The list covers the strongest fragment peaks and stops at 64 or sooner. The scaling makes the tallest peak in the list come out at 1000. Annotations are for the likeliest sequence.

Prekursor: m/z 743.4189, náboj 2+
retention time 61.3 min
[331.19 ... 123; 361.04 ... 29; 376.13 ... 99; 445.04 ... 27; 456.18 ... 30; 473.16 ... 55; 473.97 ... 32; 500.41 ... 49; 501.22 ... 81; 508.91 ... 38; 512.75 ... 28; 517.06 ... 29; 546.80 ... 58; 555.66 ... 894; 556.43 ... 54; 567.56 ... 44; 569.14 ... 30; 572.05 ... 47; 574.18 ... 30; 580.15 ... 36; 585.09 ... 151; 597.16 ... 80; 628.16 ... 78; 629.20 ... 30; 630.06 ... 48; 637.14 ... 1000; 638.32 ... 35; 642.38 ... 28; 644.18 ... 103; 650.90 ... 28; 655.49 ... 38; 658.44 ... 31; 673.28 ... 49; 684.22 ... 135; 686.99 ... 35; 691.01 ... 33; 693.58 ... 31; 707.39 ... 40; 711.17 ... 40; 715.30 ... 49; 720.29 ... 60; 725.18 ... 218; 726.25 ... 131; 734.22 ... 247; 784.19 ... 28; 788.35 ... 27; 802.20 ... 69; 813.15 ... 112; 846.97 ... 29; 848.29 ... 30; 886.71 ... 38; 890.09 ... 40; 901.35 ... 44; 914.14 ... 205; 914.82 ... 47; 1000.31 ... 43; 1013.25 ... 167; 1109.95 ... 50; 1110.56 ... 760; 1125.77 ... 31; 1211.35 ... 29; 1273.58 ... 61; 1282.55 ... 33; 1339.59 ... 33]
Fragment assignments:
- y13++, 637.14
- y12++, 555.66
- y12, 1110.56
- parent-H2O++, 734.22
- y10, 914.14
- y11, 1013.25
- y7, 585.09
- y8, 684.22
- y9, 813.15
- b3, 376.13
- b7, 802.20
- y13, 1273.58
- b4, 473.16
- b6, 673.28
- b5, 572.05
- b8, 901.35
- b14, 1339.59
- b13, 1282.55
- b12, 1211.35
- b7-H2O, 784.19
- a4, 445.04
Suggested sequence: VLYPVTEVPAAAAGK (prob. 99%)
Modifications: none
Calculated mass: 1484.8239 Da
Mass error: -0.4 ppm
Explained intensity: 66%
Cleavages seen: 10 of 14
Neutral mass: 1484.823 Da
Order not fixed by the main ion series: V1-L2, P9-A12

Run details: Protein cleavage by trypsin. The fragmentation method was CID, and the measurements were made on Orbitrap Fusion Lumos. Fragment tolerance: 0.5 m/z.